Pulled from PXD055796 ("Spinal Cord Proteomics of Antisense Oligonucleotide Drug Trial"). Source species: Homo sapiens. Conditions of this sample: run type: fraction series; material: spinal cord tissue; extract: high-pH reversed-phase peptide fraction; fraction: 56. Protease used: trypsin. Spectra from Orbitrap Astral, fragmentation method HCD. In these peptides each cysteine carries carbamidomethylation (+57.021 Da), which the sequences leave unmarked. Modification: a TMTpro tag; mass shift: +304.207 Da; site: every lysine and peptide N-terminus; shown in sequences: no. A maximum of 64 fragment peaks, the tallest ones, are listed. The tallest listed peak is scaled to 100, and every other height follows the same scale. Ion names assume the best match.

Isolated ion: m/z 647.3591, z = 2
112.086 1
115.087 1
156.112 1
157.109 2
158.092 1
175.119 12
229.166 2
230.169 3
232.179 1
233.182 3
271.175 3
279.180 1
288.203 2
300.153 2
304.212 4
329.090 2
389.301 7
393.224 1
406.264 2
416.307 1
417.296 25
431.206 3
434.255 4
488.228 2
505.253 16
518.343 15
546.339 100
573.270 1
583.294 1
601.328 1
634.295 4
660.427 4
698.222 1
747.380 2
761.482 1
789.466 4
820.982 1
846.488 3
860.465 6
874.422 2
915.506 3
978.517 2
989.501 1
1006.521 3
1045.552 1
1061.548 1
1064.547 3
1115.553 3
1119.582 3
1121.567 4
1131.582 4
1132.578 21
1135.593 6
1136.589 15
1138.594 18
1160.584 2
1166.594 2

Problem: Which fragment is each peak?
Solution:
175.119: y1 +R
288.203: y2 +I
505.253: y4 +GC
634.295: y5 +E
747.380: y6 +I
860.465: y7 +I
434.255: b1 +E
660.427: b3 +II
789.466: b4 +E
846.488: b5 +G
1006.521: b6 +C
157.109: y1-H2O
158.092: y1-NH3
271.175: y2-NH3
431.206: y3-NH3
488.228: y4-NH3
406.264: a1
978.517: a6
300.153: int(IEG)
112.086: R-NH3 immonium

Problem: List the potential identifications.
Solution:
1) EIIEGCIR: 99%

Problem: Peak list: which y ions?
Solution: y1, y2, y4, y5, y6 and y7.